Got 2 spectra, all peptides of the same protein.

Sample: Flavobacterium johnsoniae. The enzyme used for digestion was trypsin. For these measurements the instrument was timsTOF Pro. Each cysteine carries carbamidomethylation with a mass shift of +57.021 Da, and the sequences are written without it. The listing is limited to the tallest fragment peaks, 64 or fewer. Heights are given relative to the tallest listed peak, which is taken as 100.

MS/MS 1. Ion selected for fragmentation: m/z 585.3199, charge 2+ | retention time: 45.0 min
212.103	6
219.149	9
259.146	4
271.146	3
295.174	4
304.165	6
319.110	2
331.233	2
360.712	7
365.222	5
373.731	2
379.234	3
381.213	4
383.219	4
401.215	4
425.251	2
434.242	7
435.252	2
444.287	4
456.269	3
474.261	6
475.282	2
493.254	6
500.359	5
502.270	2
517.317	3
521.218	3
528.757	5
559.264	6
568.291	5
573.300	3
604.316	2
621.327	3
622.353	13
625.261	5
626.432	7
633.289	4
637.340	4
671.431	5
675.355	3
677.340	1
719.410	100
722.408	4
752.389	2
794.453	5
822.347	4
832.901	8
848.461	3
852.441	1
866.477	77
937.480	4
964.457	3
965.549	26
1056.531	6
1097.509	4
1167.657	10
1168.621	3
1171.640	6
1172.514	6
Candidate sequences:
* GFVFPYQLAK (secure, 99%)
Peak annotations:
304.165	b3
331.233	y3
573.300	int(PYQLA)
622.353	y5
719.410	y6
866.477	y7
965.549	y8

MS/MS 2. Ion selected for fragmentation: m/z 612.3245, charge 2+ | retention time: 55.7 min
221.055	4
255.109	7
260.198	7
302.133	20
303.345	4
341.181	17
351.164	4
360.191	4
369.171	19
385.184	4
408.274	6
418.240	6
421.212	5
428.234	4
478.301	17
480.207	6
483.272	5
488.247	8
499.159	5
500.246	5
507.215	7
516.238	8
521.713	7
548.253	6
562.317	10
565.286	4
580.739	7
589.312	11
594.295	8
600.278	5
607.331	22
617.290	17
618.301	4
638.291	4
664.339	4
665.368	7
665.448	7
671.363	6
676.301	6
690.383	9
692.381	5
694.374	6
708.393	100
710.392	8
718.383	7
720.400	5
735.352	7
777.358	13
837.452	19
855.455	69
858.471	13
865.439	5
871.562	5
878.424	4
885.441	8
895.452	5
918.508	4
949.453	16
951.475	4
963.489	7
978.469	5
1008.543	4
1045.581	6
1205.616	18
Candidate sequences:
* [Gln->pyro-Glu]-QGSLFTEAFLK (probable, 95%)
Peak annotations:
260.198	y2
302.133	int(TEA)
341.181	a4
351.164	b4-H2O
369.171	b4
428.234	y7++
478.301	y4
488.247	a5
516.238	b5
600.278	b6-NH3
617.290	b6
690.383	y6-H2O
708.393	y6
837.452	y7-H2O
855.455	y7

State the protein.
LysM domain-containing protein (SAMN05444388_103230, A0A1M5KVG6).

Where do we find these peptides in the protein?
GFVFPYQLAK (105-114), QGSLFTEAFLK (454-464).

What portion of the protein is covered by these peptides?
4% of the sequence (21 out of 473 residues).